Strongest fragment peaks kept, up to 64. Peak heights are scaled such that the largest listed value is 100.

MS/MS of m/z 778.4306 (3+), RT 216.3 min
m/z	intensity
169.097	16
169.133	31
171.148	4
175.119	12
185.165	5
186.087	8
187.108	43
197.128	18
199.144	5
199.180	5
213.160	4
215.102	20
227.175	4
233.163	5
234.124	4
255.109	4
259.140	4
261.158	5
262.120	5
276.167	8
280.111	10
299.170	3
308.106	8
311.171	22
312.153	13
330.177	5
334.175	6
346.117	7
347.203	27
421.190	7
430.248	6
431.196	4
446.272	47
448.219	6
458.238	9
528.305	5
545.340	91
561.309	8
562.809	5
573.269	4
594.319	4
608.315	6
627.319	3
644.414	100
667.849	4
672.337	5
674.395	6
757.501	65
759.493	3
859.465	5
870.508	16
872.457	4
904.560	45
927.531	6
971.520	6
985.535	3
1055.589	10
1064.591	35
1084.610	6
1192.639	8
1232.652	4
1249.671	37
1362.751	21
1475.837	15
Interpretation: VDPVNFK[Carboxymethyl]LLGQC[Carbamidomethyl]FLVVVATR (prob. 75%)
Fragment annotation: y6 644.414 | y5 545.340 | y4 446.272 | y8 904.560 | a2 187.108 | y11 1249.671 | y9 1064.591 | int PV-CO 169.133 | y3 347.203 | int PVN 311.171 | y12 1362.751 | b2 215.102 | int PV 197.128 | y13 1475.837 | b3 312.153 | y1 175.119 | int C[Carbamidomethyl]F-CO 280.111 | int PVNF 458.238 | y2 276.167 | int GQ 186.087 | int C[Carbamidomethyl]F 308.106 | y10 1192.639 | int C[Carbamidomethyl]FL 421.190 | int GQC[Carbamidomethyl] 346.117 | b8 971.520 | int FK[Carboxymethyl] 334.175 | int NFK[Carboxymethyl] 448.219 | b9 1084.610 | int FL-CO 233.163 | int LL-CO 199.180 | int LV-CO 185.165 | b6 672.337 | int FL 261.158 | y3-NH3 330.177 | int VV 199.144 | int NF 262.120 | int NF-CO 234.124 | y11-NH3 1232.652 | y2-NH3 259.140 | int VV-CO 171.148 | int LL 227.175 | int LV 213.160 | int LGQ 299.170

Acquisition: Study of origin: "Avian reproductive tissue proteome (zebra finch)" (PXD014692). This sample is of Taeniopygia guttata origin. Sample conditions: run type: fraction series; extract: RIPA buffer protein extract, SDS-PAGE in-gel tryptic digest. Digestion protease: trypsin. The spectra come from Q Exactive, and fragmentation was by HCD.